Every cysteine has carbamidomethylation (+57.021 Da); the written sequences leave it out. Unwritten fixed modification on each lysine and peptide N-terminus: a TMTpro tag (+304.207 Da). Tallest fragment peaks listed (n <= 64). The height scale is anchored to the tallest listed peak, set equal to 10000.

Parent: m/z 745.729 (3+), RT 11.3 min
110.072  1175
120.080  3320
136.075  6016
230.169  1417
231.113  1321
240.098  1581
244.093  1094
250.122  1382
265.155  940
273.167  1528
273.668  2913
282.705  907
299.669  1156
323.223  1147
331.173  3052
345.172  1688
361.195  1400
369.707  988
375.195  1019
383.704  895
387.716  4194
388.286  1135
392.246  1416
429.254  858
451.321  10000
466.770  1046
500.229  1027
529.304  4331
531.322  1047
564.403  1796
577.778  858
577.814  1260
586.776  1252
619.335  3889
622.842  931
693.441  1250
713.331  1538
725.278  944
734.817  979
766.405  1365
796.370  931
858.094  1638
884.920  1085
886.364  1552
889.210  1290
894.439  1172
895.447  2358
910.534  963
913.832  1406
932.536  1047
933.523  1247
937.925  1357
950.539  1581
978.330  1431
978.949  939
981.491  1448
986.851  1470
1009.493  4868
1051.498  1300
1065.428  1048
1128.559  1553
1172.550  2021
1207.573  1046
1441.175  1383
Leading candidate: DAQFENYLQEELK
Reliability: firm
Molecular formula: C88[13C]14H157N19[15N]4O32
Bond coverage: 9 of 12
From protein: Septin-8 (SEPTIN8, Q92599)
Measured neutral mass: 2234.165 Da
Peak assignments: 120.080 = imm(F) | 136.075 = imm(Y) | 282.705 = y2^2+ | 392.246 = a1 | 451.321 = y1 | 466.770 = y5-18^2+ | 564.403 = y2 | 619.335 = b3 | 693.441 = y3 | 766.405 = b4 | 895.447 = b5 | 932.536 = y5-18 | 933.523 = y5-17 | 950.539 = y5 | 981.491 = a6 | 1009.493 = b6 | 1172.550 = b7

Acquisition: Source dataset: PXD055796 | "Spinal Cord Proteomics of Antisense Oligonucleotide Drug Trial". The sample originates from Homo sapiens. The sample: run type: fraction series; material: spinal cord tissue; extract: high-pH reversed-phase peptide fraction; fraction: 58. Digestion: trypsin. Spectra from Orbitrap Astral, fragmentation method HCD.